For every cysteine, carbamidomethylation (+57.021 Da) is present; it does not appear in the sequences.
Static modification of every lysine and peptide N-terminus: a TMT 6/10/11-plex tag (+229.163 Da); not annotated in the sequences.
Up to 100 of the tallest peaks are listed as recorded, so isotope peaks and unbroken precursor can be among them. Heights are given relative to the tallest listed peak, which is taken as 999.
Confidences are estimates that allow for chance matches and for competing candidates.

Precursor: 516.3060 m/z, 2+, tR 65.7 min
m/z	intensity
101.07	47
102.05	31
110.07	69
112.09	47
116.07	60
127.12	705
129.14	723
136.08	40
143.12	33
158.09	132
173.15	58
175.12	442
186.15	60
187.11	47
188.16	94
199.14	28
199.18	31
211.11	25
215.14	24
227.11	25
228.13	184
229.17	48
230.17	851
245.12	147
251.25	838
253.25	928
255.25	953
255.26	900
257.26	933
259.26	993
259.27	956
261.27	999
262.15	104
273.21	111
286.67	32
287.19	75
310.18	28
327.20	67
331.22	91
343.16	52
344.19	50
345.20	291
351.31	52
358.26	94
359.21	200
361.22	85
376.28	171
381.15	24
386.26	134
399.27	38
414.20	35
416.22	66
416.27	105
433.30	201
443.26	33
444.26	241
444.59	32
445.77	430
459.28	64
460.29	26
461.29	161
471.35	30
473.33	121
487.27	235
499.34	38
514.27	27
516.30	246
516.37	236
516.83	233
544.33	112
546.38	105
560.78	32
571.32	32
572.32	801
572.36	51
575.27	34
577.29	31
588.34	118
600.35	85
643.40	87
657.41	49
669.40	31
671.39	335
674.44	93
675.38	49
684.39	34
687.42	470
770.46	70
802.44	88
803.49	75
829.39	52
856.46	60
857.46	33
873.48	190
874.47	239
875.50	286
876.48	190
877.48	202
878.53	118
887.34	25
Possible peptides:
* DVQVVSR, 99%
Mods: only the fixed ones; Error: +0.0 ppm; Share of listed intensity explained: 32%; Bonds covered: 6 of 6; Organism: Mytilus galloprovincialis; Order taken from the database: none
Fragment assignments: imm. Q (101.07), imm. R-NH3 (112.09), tag reporter (127.12), tag reporter (129.14), y1-NH3 (158.09), y1 (175.12), intact tag (230.17), y2-NH3 (245.12), y2 (262.15), int VQV (327.20), y3-NH3 (344.19), b1 (345.20), y3 (361.22), a2 (416.27), y4-NH3 (443.26), b2 (444.26), y4 (460.29), prec^2+ (516.30), a3 (544.33), y5-NH3 (571.32), b3 (572.32), y5 (588.34), a4 (643.40), y6-H2O (669.40), b4 (671.39), y6 (687.42), b5 (770.46)

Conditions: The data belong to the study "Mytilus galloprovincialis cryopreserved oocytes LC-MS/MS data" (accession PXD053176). Sample: Mytilus galloprovincialis. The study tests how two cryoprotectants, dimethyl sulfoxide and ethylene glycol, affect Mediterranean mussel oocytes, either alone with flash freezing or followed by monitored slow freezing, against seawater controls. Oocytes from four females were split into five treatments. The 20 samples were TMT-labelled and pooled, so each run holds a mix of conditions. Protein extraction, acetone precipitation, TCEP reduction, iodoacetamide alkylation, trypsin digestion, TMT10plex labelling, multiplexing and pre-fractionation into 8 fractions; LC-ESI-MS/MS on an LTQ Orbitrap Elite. Recorded for this sample: material: oocytes; multiplexed conditions: seawater control, DMSO 1.5 M, ethylene glycol 1.5 M, each cryoprotectant with flash freezing or monitored slow freezing; fraction: 3. enzyme=trypsin. The instrument was LTQ Orbitrap Elite.